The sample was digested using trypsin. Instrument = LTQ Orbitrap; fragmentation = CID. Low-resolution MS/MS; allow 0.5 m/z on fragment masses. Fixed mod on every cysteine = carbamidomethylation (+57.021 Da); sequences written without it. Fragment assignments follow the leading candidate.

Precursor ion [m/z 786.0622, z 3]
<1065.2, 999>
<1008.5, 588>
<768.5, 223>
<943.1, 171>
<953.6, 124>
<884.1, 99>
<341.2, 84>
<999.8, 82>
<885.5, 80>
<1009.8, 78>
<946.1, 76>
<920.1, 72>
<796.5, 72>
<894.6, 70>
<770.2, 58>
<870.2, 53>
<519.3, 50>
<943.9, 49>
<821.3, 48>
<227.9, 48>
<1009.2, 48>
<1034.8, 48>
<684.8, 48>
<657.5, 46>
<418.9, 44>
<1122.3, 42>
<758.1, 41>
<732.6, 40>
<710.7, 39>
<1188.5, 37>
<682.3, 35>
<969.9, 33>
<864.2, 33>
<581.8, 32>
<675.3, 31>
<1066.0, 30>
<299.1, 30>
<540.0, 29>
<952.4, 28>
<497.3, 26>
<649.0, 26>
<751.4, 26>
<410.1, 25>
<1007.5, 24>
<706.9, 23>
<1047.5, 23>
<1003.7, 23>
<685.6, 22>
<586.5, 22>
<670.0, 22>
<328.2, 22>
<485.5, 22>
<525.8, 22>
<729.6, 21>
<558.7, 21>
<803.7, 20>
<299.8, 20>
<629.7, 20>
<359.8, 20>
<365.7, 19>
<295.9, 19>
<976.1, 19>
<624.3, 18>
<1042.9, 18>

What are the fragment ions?
y3 +MIR 418.9; y13++ 770.2; y15++ +ET 885.5; y16++ +D 943.1; y17++ +M 1008.5; y18++ +I 1065.2; b2 +NI 227.9; b3 +I 341.2; b8 946.1; b10 +NQ 1188.5; b15++ 884.1; b18++ +AVM 1034.8; y17-NH3++ or y17-H2O++ 999.8

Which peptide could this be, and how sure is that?
  NIIMDETENQLSHEIAVMIR (0.99)

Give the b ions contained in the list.
b2, b3, b8, b10, b15 and b18.